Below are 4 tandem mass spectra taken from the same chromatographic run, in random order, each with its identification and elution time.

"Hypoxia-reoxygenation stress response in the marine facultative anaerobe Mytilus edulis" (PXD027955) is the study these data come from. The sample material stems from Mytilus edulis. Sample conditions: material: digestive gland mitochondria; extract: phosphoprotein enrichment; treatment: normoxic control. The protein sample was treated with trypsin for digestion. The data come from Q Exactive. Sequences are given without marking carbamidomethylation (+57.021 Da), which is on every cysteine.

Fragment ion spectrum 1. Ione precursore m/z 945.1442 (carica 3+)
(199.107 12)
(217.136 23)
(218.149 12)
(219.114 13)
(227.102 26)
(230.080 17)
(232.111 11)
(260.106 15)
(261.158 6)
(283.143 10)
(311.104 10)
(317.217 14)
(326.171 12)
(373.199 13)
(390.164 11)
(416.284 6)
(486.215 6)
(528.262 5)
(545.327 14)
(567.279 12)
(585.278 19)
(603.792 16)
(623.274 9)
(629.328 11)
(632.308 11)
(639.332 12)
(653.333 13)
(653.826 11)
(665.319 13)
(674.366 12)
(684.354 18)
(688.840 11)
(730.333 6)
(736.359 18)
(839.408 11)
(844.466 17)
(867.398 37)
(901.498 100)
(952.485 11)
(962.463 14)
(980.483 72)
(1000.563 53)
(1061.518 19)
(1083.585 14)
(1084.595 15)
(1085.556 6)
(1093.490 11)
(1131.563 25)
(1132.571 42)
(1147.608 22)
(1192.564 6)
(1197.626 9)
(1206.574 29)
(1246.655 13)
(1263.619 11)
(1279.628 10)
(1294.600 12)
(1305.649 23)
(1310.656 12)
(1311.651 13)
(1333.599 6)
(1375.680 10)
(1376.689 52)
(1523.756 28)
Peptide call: IMAGELDHLPEVAFYM(+15.99)VGGIEEVVAK
Est. probability: 0.99
Peak annotations: {"int PE-CO": 199.107, "a2": 217.136, "y2": 218.149, "int AF": 219.114, "int PE": 227.102, "int MAG": 260.106, "int YM(+15.99)": 311.104, "y3": 317.217, "int PEV": 326.171, "y4": 416.284, "y5": 545.327, "b11++": 603.792, "b12++": 653.333, "y6": 674.366, "b13++": 688.840, "b7": 730.333, "a8": 839.408, "y8": 844.466, "b8": 867.398, "y9": 901.498, "a9": 952.485, "b9-H2O": 962.463, "b9": 980.483, "y10": 1000.563, "y11": 1147.608, "b11": 1206.574, "y12-CH4SO": 1246.655, "b12": 1305.649, "y12": 1310.656, "y12 13C": 1311.651, "b13": 1376.689, "b14": 1523.756}
Elution time: 144.0 minutes

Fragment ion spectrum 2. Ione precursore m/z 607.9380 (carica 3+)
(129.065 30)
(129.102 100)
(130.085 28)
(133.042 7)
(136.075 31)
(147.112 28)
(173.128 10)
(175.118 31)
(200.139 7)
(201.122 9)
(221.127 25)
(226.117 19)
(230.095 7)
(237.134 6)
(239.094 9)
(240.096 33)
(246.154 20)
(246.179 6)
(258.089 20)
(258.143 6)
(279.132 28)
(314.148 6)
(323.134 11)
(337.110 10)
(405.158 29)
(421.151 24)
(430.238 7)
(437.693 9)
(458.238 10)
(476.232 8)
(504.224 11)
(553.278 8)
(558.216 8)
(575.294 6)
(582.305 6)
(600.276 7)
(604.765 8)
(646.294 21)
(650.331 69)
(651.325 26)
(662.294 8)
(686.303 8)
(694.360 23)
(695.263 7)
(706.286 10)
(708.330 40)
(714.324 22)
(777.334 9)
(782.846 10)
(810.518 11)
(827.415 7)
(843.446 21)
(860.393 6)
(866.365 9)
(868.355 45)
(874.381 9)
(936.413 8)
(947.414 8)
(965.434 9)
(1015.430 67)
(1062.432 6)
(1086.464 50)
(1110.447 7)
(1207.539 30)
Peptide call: EQNDKPYCHPCFVK
Est. probability: 0.99
Peak annotations: {"y1-H2O": 129.102, "y1-NH3": 130.085, "imm C(cam)": 133.042, "imm Y": 136.075, "y1": 147.112, "b2-H2O": 240.096, "y2": 246.179, "int PCF": 405.158, "int PYC": 421.151, "int PCFV": 504.224, "y4": 553.278, "y5": 650.331, "b11-H2O++": 706.286, "y12++": 782.846, "y7": 947.414, "y9": 1207.539}
Elution time: 42.8 minutes

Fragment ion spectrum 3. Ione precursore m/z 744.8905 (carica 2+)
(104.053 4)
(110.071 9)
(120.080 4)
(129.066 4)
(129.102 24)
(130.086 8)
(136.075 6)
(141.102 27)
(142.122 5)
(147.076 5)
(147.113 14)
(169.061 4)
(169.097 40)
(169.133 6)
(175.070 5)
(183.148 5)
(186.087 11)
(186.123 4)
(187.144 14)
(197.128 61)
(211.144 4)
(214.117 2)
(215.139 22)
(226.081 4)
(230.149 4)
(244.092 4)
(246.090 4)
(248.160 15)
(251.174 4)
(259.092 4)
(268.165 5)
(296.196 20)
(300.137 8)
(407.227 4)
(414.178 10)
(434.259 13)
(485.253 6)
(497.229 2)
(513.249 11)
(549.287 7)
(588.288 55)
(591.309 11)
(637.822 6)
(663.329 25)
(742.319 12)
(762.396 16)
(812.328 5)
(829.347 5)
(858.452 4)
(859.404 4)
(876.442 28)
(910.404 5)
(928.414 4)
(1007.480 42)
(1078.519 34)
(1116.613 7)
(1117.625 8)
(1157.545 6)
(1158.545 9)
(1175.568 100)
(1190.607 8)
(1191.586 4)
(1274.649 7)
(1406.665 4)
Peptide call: LTVPAMNVNDSVTK
Est. probability: 0.99
Peak annotations: {"imm M": 104.053, "y1-H2O": 129.102, "y1-NH3": 130.086, "int PA-CO": 141.102, "y1": 147.113, "int PA": 169.097, "int NV-CO": 186.123, "a2": 187.144, "b2-H2O": 197.128, "int NV": 214.117, "b2": 215.139, "y2-H2O": 230.149, "int MN": 246.090, "y2": 248.160, "int VPA": 268.165, "b3-H2O": 296.196, "int PAM": 300.137, "int PAMN": 414.178, "y4": 434.259, "int PAMNV": 513.249, "y5": 549.287, "y11++": 588.288, "y12++": 637.822, "y6": 663.329, "y7": 762.396, "y8": 876.442, "y9": 1007.480, "y10": 1078.519, "y11-NH3": 1158.545, "y11": 1175.568}
Elution time: 78.0 minutes

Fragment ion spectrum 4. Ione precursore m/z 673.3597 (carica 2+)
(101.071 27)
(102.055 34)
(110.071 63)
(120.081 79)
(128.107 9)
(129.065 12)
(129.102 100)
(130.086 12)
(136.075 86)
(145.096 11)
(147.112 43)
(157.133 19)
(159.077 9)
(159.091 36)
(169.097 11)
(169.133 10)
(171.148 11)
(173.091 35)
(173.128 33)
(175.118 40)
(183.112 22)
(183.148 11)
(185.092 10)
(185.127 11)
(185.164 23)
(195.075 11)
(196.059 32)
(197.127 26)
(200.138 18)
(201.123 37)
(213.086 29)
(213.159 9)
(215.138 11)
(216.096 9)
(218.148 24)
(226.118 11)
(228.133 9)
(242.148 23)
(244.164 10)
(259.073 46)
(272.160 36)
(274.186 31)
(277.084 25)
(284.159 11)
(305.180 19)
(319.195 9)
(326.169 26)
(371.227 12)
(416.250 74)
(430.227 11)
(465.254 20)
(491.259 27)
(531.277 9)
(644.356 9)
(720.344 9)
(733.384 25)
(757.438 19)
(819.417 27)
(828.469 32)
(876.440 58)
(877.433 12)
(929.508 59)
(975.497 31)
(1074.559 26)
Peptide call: EM(+15.99)LQALIDPTAK
Est. probability: 0.90
Peak annotations: {"imm Q": 101.071, "a1": 102.055, "y1-H2O": 129.102, "y1-NH3": 130.086, "y1": 147.112, "y2-H2O": 200.138, "y2-NH3": 201.123, "b2-CH4SO": 213.086, "y2": 218.148, "b2-H2O": 259.073, "b2": 277.084, "y3": 319.195, "b3-CH4SO": 326.169, "y4": 416.250, "y5": 531.277, "y6": 644.356, "y7": 757.438, "y8": 828.469}
Likely also present: VTTNPVELWSAK (2+, m/z 672.86): y3 305.180, y4 491.259, y6 733.384, y8 929.508
Elution time: 88.5 minutes